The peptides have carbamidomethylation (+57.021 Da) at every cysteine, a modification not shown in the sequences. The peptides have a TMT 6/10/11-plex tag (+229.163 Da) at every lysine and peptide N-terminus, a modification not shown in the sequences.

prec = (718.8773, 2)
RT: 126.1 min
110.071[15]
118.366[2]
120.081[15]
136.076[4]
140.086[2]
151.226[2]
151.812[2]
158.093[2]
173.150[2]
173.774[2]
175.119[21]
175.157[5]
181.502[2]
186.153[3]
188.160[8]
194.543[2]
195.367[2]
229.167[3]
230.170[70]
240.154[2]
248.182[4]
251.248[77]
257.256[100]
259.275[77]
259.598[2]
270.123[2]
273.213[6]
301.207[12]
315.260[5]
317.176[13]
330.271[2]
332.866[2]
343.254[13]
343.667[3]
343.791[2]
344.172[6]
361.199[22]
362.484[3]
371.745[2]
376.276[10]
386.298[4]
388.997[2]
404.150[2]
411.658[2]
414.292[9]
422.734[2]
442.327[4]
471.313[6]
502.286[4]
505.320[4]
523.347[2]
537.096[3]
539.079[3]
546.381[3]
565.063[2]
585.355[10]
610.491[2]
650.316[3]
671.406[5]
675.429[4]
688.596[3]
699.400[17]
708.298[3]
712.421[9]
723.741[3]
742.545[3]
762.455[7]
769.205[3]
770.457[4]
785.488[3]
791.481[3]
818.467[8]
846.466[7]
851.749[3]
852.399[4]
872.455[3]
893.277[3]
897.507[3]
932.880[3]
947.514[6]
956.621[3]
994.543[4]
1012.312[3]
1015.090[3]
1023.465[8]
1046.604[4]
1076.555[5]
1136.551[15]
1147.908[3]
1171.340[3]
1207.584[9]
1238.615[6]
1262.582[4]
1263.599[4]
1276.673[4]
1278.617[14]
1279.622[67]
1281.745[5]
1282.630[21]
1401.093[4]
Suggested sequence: ALGNNFTEWR
How sure: very high
Competing matches: none
PTMs: only the fixed ones | Chemical formula: C62[13C]4H98N17[15N]O18 | Intensity explained: 29% | Order taken from the database: none
Peaks accounted for: 120.081 (immonium F); 158.093 (y1-NH3); 175.119 (y1); 230.170 (whole tag); 273.213 (a1); 301.207 (b1); 344.172 (y2-NH3); 361.199 (y2); 386.298 (a2); 414.292 (b2); 471.313 (b3); 585.355 (b4); 671.406 (a5); 699.400 (b5); 818.467 (a6); 846.466 (b6); 852.399 (y6); 947.514 (b7); 1023.465 (y8); 1076.555 (b8); 1136.551 (y9)
Probable second peptide in the scan: GNTPLHEAVTLGTSGLK (3+, m/z 718.42): 376.276 (y1); 502.286 (b3); 546.381 (y3); 712.421 (b5); 791.481 (y6)

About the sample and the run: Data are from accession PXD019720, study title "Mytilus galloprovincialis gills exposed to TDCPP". This sample is of Mytilus galloprovincialis origin. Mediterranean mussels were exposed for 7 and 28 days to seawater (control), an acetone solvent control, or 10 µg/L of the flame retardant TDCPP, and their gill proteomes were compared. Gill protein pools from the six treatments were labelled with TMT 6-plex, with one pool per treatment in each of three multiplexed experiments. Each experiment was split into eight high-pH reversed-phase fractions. Sample conditions: run type: fraction series; material: gills; mixed conditions: control, solvent control (acetone) and TDCPP 10 µg/L at 7 and 28 days; extract: high pH reversed-phase peptide fraction; fraction: fraction 6. For digestion, trypsin was used. Tandem mass spectra were obtained on LTQ Orbitrap Elite.